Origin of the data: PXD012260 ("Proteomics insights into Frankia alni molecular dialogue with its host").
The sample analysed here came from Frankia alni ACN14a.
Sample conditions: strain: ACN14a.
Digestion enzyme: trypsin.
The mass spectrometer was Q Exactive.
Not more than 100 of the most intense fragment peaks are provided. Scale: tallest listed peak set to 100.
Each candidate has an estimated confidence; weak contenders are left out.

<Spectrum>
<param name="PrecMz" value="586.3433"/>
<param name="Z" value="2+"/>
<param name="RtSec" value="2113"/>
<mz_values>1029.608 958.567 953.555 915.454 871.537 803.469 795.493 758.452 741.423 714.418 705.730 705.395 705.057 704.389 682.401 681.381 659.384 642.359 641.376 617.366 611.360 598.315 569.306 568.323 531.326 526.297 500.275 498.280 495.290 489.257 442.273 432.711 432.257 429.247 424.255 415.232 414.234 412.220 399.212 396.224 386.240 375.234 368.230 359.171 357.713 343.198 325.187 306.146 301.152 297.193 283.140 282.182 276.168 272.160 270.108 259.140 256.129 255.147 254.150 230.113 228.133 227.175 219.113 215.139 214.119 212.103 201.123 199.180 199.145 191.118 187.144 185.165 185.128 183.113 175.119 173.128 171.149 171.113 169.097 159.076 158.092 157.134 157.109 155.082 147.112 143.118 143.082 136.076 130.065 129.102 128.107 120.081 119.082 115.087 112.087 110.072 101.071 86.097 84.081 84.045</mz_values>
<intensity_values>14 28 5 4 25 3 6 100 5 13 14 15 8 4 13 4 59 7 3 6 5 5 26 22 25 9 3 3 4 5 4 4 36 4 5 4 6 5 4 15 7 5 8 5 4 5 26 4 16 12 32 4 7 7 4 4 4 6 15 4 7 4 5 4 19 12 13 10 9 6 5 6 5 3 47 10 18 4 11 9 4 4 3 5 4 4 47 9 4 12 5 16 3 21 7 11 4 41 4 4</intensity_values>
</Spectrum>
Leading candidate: AAASIVQVGVTR
Certainty: 99%
Next best: none in contention
Modifications: none
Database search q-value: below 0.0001
Precursor neutral mass: 1170.672 Da
Stretches of unproven order: none
Identified fragments: y1 (175.119) | y2 (276.168) | y3 (375.234) | y4 (432.257) | y5 (531.326) | y6 (659.384) | y7 (758.452) | y8 (871.537) | y9 (958.567) | y10 (1029.608) | b2 (143.082) | b3 (214.119) | b4 (301.152) | b5 (414.234) | y1-H2O (157.109) | y1-NH3 (158.092) | y2-NH3 (259.140) | y4-NH3 (415.232) | y6-H2O (641.376) | y6-NH3 (642.359) | y7-NH3 (741.423) | b4-H2O (283.140) | b5-H2O (396.224) | b6-H2O (495.290) | a2 (115.087) | a5 (386.240) | int(AS) (159.076) | int(SI-CO) (173.128) | int(SI-H2O) (183.113) | int(SI) (201.123) | int(AAS-H2O) (212.103) | int(VQ) (228.133) | int(AAS) (230.113) | int(ASI-H2O) (254.150) | int(ASI) (272.160) | int(AASI) (343.198) | imm Q-NH3 (84.045) | imm L/I (86.097) | imm Q (101.071) | imm R-NH3 (112.087)